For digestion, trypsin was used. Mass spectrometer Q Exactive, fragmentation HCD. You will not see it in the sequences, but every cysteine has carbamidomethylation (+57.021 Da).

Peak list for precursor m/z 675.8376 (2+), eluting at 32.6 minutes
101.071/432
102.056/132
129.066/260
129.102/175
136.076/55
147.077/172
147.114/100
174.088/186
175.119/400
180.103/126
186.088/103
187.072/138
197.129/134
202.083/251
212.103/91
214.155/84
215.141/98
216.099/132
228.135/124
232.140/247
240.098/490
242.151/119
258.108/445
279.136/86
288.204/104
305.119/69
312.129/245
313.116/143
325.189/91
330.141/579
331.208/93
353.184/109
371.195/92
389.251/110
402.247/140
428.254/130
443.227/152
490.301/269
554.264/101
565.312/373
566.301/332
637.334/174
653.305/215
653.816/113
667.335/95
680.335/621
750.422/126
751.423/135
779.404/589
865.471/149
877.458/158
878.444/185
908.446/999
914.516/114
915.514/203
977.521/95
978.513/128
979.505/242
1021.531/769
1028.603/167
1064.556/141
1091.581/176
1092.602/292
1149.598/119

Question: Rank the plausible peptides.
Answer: NSQLEVDYAVGR (prob. 99%)

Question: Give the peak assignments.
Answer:
* 101.071 = Imm-Q
* 102.056 = Imm-E
* 136.076 = Imm-Y
* 174.088 = a2
* 175.119 = y1
* 202.083 = b2
* 214.155 = internal QL-CO
* 216.099 = internal SQ
* 228.135 = internal AVG
* 232.140 = y2
* 242.151 = internal QL
* 312.129 = b3-H2O
* 313.116 = b3-NH3
* 330.141 = b3
* 331.208 = y3
* 353.184 = internal QLE-H2O
* 371.195 = internal QLE
* 402.247 = y4
* 443.227 = b4
* 565.312 = y5
* 680.335 = y6
* 779.404 = y7
* 908.446 = y8
* 1021.531 = y9
* 1149.598 = y10